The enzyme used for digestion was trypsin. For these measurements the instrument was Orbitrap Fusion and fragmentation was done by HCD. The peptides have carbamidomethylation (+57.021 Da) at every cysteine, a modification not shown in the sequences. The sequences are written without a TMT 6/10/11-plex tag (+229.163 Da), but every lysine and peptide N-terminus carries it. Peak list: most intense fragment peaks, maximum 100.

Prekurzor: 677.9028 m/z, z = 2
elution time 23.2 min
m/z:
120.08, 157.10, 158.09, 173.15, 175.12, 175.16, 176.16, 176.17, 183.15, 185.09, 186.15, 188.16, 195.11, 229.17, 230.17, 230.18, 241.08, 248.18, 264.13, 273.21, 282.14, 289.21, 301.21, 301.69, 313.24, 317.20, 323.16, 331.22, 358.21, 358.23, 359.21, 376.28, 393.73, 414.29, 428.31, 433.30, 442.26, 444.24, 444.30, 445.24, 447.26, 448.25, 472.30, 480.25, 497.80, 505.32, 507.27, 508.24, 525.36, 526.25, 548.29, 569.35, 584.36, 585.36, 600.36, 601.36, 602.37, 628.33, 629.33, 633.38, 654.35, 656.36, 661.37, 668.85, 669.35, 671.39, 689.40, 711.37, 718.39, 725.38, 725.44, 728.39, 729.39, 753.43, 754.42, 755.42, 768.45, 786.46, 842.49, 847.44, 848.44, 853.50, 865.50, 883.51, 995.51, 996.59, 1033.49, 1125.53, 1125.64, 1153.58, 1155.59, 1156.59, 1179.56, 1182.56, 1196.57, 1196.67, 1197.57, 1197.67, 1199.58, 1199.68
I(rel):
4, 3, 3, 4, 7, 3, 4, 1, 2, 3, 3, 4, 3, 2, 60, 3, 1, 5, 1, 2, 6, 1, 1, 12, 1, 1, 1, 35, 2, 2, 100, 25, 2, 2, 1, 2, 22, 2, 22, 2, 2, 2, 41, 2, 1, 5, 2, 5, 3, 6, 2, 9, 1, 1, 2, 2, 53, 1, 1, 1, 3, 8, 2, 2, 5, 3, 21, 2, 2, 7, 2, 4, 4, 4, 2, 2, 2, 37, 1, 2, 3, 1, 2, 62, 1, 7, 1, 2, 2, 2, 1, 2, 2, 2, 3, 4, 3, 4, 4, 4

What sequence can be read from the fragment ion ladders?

Precursor m/z 677.9028 at 2+ works out to 1353.791 Da neutral mass.

y series | from C-terminus | start H2O + H+ (19.018):
y1 376.28: +357.26 = K(+229.16)
y2 505.32: +129.04 = E
y3 602.37: +97.05 = P
y4 689.40: +87.03 = S
y5 786.46: +97.06 = P
y6 883.51: +97.05 = P
y7 996.59: +113.08 = L/I
Beyond the last y ion, up to the whole peptide (MH+): 358.21 = E with the terminal +229.16

b fragments, read from the N-terminus, starting with one proton (1.007):
b1 359.21: +358.20 = E with the terminal +229.16
b2 472.30: +113.09 = L/I
b3 569.35: +97.05 = P
b5 753.43: +184.08 = tentatively P + S, order unknown
From the last b ion up to MH+ less water: 583.36 = an open gap

matched_peptide = ELPPSPEK; calculated_mass = 1353.791 Da. Telling L from I takes more than these masses.

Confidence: secure
Matched peaks: 359.21 is b1, 883.51 is y6, 230.17 is tag ion, 602.37 is y3, 472.30 is b2, 786.46 is y5, 331.22 is a1, 376.28 is y1, 442.26 is y6^2+, 444.30 is a2, 689.40 is y4, 569.35 is b3, 996.59 is y7, 282.14 is internal PPS, 508.24 is internal PPSPE, 505.32 is y2, 753.43 is b5, 671.39 is y4-H2O, 157.10 is internal PS-CO, 185.09 is internal PS, 195.11 is internal PP, 393.73 is y5^2+, 725.44 is a5, 768.45 is y5-H2O, 865.50 is y6-H2O, 264.13 is internal PPS-H2O, 584.36 is y3-H2O